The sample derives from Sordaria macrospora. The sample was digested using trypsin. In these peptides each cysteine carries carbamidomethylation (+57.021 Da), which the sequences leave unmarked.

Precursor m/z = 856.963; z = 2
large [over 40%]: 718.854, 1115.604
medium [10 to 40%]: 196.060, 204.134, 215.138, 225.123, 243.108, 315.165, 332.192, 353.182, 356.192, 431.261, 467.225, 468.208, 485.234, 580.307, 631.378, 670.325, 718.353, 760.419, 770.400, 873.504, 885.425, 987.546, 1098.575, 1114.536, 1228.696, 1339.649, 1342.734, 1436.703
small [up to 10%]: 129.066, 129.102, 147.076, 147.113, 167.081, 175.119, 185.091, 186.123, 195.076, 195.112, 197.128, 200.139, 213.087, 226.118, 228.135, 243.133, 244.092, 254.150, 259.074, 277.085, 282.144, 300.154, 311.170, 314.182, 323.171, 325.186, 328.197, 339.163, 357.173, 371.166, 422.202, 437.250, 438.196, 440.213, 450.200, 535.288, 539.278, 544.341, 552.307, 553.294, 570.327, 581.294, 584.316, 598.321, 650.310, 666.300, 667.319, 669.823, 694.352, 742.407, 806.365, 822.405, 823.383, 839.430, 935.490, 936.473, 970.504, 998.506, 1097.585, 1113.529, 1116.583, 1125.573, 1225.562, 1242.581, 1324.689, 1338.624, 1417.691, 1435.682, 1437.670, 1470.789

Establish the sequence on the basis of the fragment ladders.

Neutral precursor mass: 1711.911 Da, from m/z 856.963 at charge 2+.

Starting from water plus a proton (19.018), the y series reads from the C-terminus:
y1 147.113: +128.095 = K
y2 204.134: +57.021 = G
y3 332.192: +128.058 = Q
y4 431.261: +99.069 = V
y5 544.341: +113.080 = L/I
y6 631.378: +87.037 = S
y7 760.419: +129.041 = E
y8 873.504: +113.085 = L/I
y9 987.546: +114.042 = N
y10 1115.604: +128.058 = Q
y11 1228.696: +113.092 = L/I
y12 1342.734: +114.038 = N
y ion 1470.789: +128.055 = a gap that could be Q, or A + G
The gap from the last y ion to the whole peptide (MH+) is 242.13, which corresponds to a gap that could be E + L/I, or K + N

b ladder (N-terminus first), start = proton (1.007):
b2 243.133: +242.126 = a gap that could be E + L/I, or K + N
b3 300.154: +57.021 = G
b5 485.234: +185.080 = a gap that could be A + N, or G + Q
b6 598.321: +113.087 = L/I

The complement of y 1342.734 lies 71.04 from b 300.154: A

Reading, N- to C-terminus: (242.126 Da)GANLQNLESLVQGK (unresolved stretches are given as masses). L = Leu or Ile.

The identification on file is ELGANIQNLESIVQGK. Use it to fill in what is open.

242.126: EL, 242.127 by calculation
Peptide mass: 1711.910 Da (calculated).

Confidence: firm
Annotated peaks: 147.113: y1, 204.134: y2, 332.192: y3, 431.261: y4, 544.341: y5, 631.378: y6, 760.419: y7, 873.504: y8, 437.250: y8^2, 987.546: y9, 1115.604: y10, 1228.696: y11, 1342.734: y12, 1470.789: y14, 243.133: b2, 300.154: b3, 485.234: b5, 598.321: b6, 129.102: y1-18, 186.123: y2-18, 314.182: y3-18, 315.165: y3-17, 742.407: y7-18, 1097.585: y10-18, 1098.575: y10-17, 225.123: b2-18, 282.144: b3-18, 353.182: b4-18, 467.225: b5-18, 468.208: b5-17, 580.307: b6-18, 581.294: b6-17, 822.405: b8-18, 823.383: b8-17, 935.490: b9-18, 936.473: b9-17, 215.138: a2, 570.327: a6, 129.066: internal GA, 200.139: internal NI-28, 228.135: internal NI, 243.108: internal QN, 339.163: internal NLE-18, 356.192: internal NIQ, 357.173: internal NLE
Apparently also in the isolation window: EM(ox)PPQDIDWFYVR, 2+, precursor 856.39. Ions: 175.119: y1, 277.085: b2, 584.316: y4, 770.400: y5, 885.425: y6, 998.506: y7, 1113.529: y8